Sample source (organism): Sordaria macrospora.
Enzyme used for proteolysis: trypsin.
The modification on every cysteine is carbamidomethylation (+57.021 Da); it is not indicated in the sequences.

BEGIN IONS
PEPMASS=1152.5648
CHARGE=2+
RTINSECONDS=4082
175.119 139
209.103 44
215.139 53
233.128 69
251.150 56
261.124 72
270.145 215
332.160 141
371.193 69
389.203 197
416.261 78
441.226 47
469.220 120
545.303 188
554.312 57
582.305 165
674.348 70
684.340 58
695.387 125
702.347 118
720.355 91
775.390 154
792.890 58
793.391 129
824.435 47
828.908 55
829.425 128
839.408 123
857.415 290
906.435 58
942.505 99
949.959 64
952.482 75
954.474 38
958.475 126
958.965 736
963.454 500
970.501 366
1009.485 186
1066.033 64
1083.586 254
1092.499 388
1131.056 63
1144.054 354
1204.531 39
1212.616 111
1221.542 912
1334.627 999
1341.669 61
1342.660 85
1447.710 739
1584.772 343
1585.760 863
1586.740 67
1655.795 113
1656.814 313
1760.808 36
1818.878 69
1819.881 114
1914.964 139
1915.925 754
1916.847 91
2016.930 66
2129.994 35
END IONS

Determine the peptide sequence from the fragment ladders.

From precursor m/z 1152.5648 and charge 2+, the neutral mass comes to 2303.115 Da.

y series, read from the C-terminus, starting from water plus a proton (19.018):
y1 175.119: +156.101 = R
y3 416.261: +241.142 = a gap consistent with L/I + Q
y4 545.303: +129.042 = E
y5 674.348: +129.045 = E
y6 775.390: +101.042 = T
y7 906.435: +131.045 = M
y8 963.454: +57.019 = G
y9 1092.499: +129.045 = E
y10 1221.542: +129.043 = E
y11 1334.627: +113.085 = L/I
y12 1447.710: +113.083 = L/I
y13 1584.772: +137.062 = H
y14 1655.795: +71.023 = A
y15 1818.878: +163.083 = Y
y16 1915.925: +97.047 = P
Final y -> MH+: 388.20 = an open gap

Beginning at a proton (1.007), read the b ions from the N-terminus:
b(n) 389.203: +388.196 = an open gap
b(n) 720.355: +331.152 = an open gap
b(n) 857.415: +137.060 = H
b(n) 970.501: +113.086 = L/I
b(n) 1083.586: +113.085 = L/I
b(n) 1212.616: +129.030 = E
b(n) 1341.669: +129.053 = E
b(n) 2016.930: +675.261 = an open gap
Mass difference, last b ion to MH+ minus H2O: 269.18 = a gap consistent with L/I + R

The complement of y 416.261 lies 128.06 from b 2016.930: Q
The complement of y 175.119 lies 113.08 from b 2016.930: L/I

Sequence with mass gaps: (388.196 Da)PYAHLLEEGMTEEQLR. Read L as L or I.

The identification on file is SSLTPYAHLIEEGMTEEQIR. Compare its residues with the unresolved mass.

388.196 Da is SSLT, whose residues add up to 388.196.
The peptide's calculated mass is 2303.110 Da.

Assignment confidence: firm
Labelled peaks: 1334.627: y11, 1221.542: y10, 1915.925: y16, 1447.710: y12, 963.454: y8, 1092.499: y9, 970.501: b9, 1144.054: parent-17^2+, 1584.772: y13, 857.415: b8, 1083.586: b10, 270.145: b3-18, 389.203: b4, 545.303: y4, 582.305: int. PYAHL, 775.390: y6, 332.160: int. PYA, 175.119: y1, 829.425: a8, 958.475: y16^2+, 695.387: int. PYAHLI, 839.408: b8-18, 469.220: int. PYAH, 702.347: b7-18, 1819.881: y15 13C, 1655.795: y14, 1212.616: b11, 942.505: a9, 720.355: b7, 416.261: y3, 952.482: b9-18, 261.124: int. PY, 674.348: y5, 233.128: int. PY-28, 371.193: b4-18, 1818.878: y15, 2016.930: b18, 949.959: y16-17^2+, 1341.669: b12, 792.890: y13^2+, 906.435: y7, 251.150: int. HL, 215.139: int. LT, 209.103: int. AH, 1204.531: y10-17, 2129.994: b19